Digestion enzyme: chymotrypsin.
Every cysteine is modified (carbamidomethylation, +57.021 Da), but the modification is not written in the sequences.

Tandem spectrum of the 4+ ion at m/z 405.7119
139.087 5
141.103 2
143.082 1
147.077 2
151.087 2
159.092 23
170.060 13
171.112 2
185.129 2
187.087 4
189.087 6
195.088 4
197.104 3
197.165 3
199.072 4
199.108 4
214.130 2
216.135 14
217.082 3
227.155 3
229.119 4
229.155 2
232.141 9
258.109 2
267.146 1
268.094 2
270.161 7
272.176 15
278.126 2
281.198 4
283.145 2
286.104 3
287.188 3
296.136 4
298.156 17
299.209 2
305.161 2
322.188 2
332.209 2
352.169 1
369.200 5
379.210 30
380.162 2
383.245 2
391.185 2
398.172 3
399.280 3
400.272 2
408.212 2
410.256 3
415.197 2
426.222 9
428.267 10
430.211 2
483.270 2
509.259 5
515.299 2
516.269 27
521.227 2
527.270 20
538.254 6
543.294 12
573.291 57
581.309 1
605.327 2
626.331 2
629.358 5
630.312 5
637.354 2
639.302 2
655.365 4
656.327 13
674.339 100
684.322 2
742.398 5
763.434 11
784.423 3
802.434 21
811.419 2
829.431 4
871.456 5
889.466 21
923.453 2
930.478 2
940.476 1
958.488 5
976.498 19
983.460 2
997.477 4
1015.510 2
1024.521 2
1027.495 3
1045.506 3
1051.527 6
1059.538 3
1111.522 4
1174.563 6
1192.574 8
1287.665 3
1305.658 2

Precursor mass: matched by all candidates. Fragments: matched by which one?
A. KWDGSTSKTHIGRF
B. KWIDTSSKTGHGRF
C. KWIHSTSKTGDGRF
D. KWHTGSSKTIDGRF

B fits best. Matches among the b and y ions: 5 for A, 12 for B, 5 for C and 3 for D.

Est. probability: 99%
Fragment matches:
| m/z | ion |
|---|---|
| 322.188 | y2 |
| 379.210 | y3 |
| 516.269 | y4 |
| 573.291 | y5 |
| 674.339 | y6 |
| 802.434 | y7 |
| 889.466 | y8 |
| 976.498 | y9 |
| 1192.574 | y11 |
| 1305.658 | y12 |
| 428.267 | b3 |
| 543.294 | b4 |
| 305.161 | y2-NH3 |
| 656.327 | y6-H2O |
| 784.423 | y7-H2O |
| 871.456 | y8-H2O |
| 958.488 | y9-H2O |
| 1059.538 | y10-H2O |
| 1174.563 | y11-H2O |
| 298.156 | b2-NH3 |
| 410.256 | b3-H2O |
| 626.331 | b5-H2O |
| 287.188 | a2 |
| 400.272 | a3 |
| 515.299 | a4 |
| 189.087 | int. TS |
| 195.088 | int. GH |
| 199.072 | int. DT-H2O |
| 214.130 | int. GR |
| 216.135 | int. SK |
| 217.082 | int. DT |
| 229.119 | int. ID |
| 278.126 | int. TGH-H2O |
| 296.136 | int. TGH |
| 408.212 | int. GHGR |
| 415.197 | int. WID |
| 159.092 | imm W |